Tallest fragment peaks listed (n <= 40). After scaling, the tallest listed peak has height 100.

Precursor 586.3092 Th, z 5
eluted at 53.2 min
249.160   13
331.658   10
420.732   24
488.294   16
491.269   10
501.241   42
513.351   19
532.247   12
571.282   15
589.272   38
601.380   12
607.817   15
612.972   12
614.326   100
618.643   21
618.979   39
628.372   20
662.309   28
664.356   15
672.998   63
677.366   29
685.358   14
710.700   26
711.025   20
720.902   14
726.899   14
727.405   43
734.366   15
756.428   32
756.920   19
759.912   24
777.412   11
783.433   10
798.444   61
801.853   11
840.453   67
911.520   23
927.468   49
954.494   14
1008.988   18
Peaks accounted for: 513.351 = y4 | 628.372 = y5 | 840.453 = y7 | 420.732 = y7^2 | 954.494 = y8 | 759.912 = y13^2 | 927.468 = y16^2 | 618.643 = y16^3 | 1008.988 = y17^2 | 672.998 = y17^3 | 710.700 = y18^3 | 734.366 = y19^3 | 501.241 = b4 | 614.326 = b5 | 727.405 = b6 | 798.444 = b7 | 911.520 = b8 | 618.979 = y16^3+i
Peptide call: SRQELIALYGYDIRSAHNPDDIKPR
Conf.: 90%
Modified residues: none
Elemental formula: C128H203N39O40
Calculated mass: 2926.5050 Da
Error: +1.6 ppm
Intensity explained: 64%
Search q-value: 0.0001
Protein match: Protein CASC3 (Casc3, Q8K3W3)
Precursor neutral mass: 2926.510 Da
Residues whose order the peaks leave open: S1-E4, G10-D12, I13-H17, P19-D20, I22-R25

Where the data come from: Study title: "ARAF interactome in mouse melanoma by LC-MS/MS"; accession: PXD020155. Sampled organism(s): Mus musculus. Proteins were proteolysed with trypsin. These are HCD spectra acquired on Q Exactive HF-X.